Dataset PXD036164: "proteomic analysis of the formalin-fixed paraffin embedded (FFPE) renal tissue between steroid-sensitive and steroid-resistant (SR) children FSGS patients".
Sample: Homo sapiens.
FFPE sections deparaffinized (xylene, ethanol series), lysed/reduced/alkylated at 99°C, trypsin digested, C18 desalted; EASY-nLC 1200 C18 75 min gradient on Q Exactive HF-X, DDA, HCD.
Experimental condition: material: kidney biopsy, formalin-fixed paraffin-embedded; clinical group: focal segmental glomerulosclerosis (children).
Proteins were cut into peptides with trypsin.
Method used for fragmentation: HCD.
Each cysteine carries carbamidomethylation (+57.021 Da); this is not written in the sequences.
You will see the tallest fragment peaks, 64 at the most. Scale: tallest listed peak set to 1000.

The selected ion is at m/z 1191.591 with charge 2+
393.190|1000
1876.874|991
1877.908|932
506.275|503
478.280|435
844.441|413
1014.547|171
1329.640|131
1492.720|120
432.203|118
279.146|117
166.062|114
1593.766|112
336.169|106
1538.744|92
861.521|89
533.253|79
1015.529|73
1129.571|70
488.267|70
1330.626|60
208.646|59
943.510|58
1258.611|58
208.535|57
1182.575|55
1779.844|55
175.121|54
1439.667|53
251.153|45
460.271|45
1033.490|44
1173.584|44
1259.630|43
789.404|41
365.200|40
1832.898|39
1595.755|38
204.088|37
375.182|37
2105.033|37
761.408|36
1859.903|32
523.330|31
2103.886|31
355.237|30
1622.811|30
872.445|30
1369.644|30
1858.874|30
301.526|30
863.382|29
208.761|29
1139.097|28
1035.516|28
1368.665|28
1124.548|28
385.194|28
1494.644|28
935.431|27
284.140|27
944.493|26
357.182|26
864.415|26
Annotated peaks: y1+ at 175.121; y3+ at 432.203; y4+ at 533.253; y7+ at 844.441; y8+ at 943.510; y9+ at 1014.547; y10+ at 1129.571; y11+ at 1258.611; y12+ at 1329.640; y13+ at 1492.720; y14+ at 1593.766; y15+ at 1779.844; b1+ at 166.062; b2+ at 279.146; b3+ at 336.169; b4+ at 393.190; b5+ at 506.275; b7+ at 789.404; b10+ at 1124.548; b13+ at 1439.667; b14+ at 1538.744; y16-H2O+ at 1858.874; b4-H2O+ at 375.182; b5-H2O+ at 488.267; b8-H2O+ at 872.445; b9-H2O+ at 1035.516; a2+ at 251.153; a5+ at 478.280; parent-H2O++ at 1182.575; internal-PW at 284.140
Peptide: [Formyl]-HLGGIPWTYAEDAVPTLTPCR 90%
Modified residues: formylation on the N-terminus
Chemical formula: C107H160N28O32S
Monoisotopic mass: 2381.1474 Da
Intensity explained: 57%
Cleavages seen: 17 of 20
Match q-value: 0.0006
Protein match: Cytochrome b-c1 complex subunit 1, mitochondrial (UQCRC1, P31930)
Protein positions: 249-269
Measured neutral mass: 2381.167 Da